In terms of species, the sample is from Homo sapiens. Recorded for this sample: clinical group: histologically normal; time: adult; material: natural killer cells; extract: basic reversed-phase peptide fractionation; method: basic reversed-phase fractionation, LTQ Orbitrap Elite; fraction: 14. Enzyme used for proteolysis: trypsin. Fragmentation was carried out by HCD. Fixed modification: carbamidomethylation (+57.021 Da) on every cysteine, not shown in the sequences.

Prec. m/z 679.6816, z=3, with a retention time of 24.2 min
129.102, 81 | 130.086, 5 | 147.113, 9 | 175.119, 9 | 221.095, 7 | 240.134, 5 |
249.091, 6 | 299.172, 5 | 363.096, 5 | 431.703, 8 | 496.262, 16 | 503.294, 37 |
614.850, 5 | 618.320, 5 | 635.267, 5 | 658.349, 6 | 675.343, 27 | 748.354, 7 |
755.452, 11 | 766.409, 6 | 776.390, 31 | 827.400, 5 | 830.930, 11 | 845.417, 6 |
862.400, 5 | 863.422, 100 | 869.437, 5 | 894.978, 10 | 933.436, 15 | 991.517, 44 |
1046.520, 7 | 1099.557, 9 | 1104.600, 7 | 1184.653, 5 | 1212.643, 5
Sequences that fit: {"M(ox)TKEELNALKSTGDGTLGR": 0.99}
Mass error: +1.1 ppm | Explained intensity: 73% | Precursor neutral mass: 2036.023 Da | Order not fixed by the main ion series: M1-T2, G15-G18
Identified fragments:
mz,ion
175.119,y1
503.294,y5
618.320,y6
675.343,y7
776.390,y8
863.422,y9
991.517,y10
496.262,y10++
1104.600,y11
766.409,y15++
830.930,y16++
894.978,y17++
249.091,b2
635.267,b5
748.354,b6
862.400,b7
431.703,b7++
933.436,b8
1046.520,b9
845.417,y9-H2O
869.437,b8-CH4SO
221.095,a2
658.349,p-CH4SO+++
299.172,int(LNA)